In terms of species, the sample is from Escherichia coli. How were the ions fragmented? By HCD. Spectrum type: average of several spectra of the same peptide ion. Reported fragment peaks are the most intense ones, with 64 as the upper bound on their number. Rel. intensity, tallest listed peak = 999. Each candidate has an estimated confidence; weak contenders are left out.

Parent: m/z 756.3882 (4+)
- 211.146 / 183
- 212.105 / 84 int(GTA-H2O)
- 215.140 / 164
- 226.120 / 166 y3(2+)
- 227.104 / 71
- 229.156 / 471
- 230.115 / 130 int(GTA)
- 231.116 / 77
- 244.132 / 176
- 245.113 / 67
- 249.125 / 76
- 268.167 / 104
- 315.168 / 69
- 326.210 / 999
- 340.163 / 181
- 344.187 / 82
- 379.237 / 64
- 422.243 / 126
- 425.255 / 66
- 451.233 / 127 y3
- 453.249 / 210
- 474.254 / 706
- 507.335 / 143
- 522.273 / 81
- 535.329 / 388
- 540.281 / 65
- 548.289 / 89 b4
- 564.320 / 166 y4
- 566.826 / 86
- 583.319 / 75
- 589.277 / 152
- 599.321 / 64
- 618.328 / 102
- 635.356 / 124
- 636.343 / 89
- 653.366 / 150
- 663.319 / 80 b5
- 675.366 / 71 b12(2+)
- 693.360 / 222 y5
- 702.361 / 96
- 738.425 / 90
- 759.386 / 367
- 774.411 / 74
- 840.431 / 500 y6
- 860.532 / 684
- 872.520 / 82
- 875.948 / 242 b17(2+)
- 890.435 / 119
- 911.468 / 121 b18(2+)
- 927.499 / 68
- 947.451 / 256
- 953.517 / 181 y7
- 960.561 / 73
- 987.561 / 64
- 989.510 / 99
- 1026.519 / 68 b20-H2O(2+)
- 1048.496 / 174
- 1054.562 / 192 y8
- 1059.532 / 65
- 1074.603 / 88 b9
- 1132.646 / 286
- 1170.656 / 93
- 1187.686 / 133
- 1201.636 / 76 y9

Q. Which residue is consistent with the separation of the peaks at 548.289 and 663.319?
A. Between the peaks lies a gap of 115.030, matching aspartate (D), for which the residue mass is 115.027.

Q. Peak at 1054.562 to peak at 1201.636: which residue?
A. Subtraction gives 147.074, which matches the residue mass of phenylalanine (F) (147.068).

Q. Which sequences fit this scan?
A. RLYN[+0.9840]DKVIAGFAGGTADAFTLFELFER (prob. 99%)

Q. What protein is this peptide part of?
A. ATP-dependent protease subunit HslV (hslV, P0A7B8), residues 37 to 63.

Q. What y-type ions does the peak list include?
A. y3, y4, y5, y6, y7, y8 and y9.